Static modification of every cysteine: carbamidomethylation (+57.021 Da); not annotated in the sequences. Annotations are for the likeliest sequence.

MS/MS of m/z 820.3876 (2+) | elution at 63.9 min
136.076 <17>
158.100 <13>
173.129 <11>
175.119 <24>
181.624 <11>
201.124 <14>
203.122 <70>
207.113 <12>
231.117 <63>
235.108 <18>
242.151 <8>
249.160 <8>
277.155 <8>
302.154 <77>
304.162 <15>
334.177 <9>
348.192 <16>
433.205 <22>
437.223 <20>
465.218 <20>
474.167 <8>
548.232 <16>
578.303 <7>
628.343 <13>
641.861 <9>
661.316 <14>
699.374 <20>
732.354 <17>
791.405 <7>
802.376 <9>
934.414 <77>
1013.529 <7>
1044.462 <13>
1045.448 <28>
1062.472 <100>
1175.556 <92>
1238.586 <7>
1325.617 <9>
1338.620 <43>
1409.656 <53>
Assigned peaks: y1 175.119; y2 304.162; y3 433.205; y4 548.232; y5 661.316; y6 732.354; y8 934.414; y9 1062.472; y10 1175.556; y11 1338.620; y12 1409.656; b2 231.117; b3 302.154; b4 465.218; b5 578.303; y9-H2O 1044.462; y9-NH3 1045.448; a2 203.122; a4 437.223; internal AY-CO 207.113; internal AY 235.108; internal LQ 242.151; internal YL-CO 249.160; internal YL 277.155; internal VAY 334.177; internal AYL 348.192; imm Y 136.076
ID: MVAYLQDSALDEER, 99%
Formula: C69H110N18O26S
Precursor mass error: +2.9 ppm
Matched intensity: 86%
Cleavages seen: 11 of 13
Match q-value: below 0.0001
Neutral mass: 1638.761 Da

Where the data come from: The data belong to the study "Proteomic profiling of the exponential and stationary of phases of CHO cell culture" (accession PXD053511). organism=Cricetulus griseus. Conditions of this sample: strain: CHO-K1GS (non-antibody producing); material: cell pellet; medium: CD FortiCHO with 4 mM L-glutamine; treatment: cycloheximide before harvest; dose: 100 µg/ml for 5 min; time: 96 h (exponential phase). Proteins were digested with trypsin. Instrument: Orbitrap Eclipse; fragmentation: HCD.